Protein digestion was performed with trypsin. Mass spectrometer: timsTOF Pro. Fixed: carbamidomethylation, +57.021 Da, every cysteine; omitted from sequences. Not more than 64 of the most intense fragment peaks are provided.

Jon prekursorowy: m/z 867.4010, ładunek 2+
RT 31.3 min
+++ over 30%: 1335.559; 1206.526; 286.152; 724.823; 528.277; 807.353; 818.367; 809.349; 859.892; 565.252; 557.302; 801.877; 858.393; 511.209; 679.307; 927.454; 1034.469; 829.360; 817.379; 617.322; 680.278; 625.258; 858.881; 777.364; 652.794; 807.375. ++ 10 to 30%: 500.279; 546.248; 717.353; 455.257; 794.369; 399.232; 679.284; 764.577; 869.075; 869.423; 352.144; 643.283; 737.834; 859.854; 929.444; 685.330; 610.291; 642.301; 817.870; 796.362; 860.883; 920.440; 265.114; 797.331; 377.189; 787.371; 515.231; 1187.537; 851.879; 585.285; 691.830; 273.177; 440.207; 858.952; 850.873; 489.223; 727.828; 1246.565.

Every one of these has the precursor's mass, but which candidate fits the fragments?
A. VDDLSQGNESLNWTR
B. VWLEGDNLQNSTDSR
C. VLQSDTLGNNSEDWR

It's B: VWLEGDNLQNSTDSR. Totals of matched b and y ions: 2 for A, 13 for B and 1 for C.

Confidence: 99%
Peaks accounted for: y5 565.252, y6 679.307, y7 807.353, y8 920.440, y9 1034.469, y11 1206.526, y12 1335.559, y13++ 724.823, y14++ 817.870, b2 286.152, b3 399.232, b4 528.277, b8 927.454, y14-NH3++ 809.349, b7-H2O 796.362, b7-NH3 797.331, a4 500.279, prec-H2O++ 858.393, prec-NH3++ 858.881